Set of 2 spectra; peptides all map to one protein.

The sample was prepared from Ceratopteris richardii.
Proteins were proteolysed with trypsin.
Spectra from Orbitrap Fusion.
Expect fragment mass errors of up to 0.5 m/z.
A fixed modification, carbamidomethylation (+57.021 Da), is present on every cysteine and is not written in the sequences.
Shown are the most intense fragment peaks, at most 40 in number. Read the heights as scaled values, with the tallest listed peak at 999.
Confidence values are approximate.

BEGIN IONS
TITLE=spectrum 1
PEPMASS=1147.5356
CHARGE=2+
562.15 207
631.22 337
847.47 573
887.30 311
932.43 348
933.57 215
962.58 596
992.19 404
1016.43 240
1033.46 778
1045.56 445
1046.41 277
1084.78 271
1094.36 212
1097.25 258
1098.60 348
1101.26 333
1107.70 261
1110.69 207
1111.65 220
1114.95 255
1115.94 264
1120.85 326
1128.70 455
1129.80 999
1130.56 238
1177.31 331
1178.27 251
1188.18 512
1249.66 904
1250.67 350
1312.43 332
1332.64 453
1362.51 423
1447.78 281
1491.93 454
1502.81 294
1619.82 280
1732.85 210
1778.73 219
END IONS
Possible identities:
* DAFEVIQELTDADSEDGNVVK: high, 99%
Fragment assignments: 631.22 -> y6, 847.47 -> y8, 962.58 -> y9, 1033.46 -> y10, 1249.66 -> y12, 1362.51 -> y13, 1491.93 -> y14, 1619.82 -> y15, 1732.85 -> y16, 562.15 -> b5, 932.43 -> b8, 1045.56 -> b9, 1332.64 -> b12, 1447.78 -> b13, 1778.73 -> b16, 1016.43 -> y10-NH3, 933.57 -> b8 isotope, 1046.41 -> b9 isotope, 1250.67 -> y12 isotope

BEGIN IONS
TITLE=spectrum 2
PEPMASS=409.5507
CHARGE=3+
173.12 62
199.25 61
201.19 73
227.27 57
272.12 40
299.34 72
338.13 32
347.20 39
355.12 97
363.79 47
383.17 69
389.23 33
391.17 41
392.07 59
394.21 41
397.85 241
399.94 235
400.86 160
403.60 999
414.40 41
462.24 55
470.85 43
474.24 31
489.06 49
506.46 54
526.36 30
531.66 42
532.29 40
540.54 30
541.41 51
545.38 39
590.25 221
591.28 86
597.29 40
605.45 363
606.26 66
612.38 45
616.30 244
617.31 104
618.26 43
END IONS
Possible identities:
* QSAITEAHIEK: high, 99%
Fragment assignments: 389.23 -> y3, 526.36 -> y4, 597.29 -> y5, 299.34 -> y5^2+, 363.79 -> y6^2+, 414.40 -> y7^2+, 470.85 -> y8^2+, 506.46 -> y9^2+, 403.60 -> prec-H2O^3+

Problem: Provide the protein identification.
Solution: Lipoxygenase (KP509_04G085300, A0A8T2V210).

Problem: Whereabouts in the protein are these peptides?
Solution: DAFEVIQELTDADSEDGNVVK (429-449), QSAITEAHIEK (503-513).

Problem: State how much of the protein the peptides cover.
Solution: The peptides include 32 of the 961 residues of the protein (3%).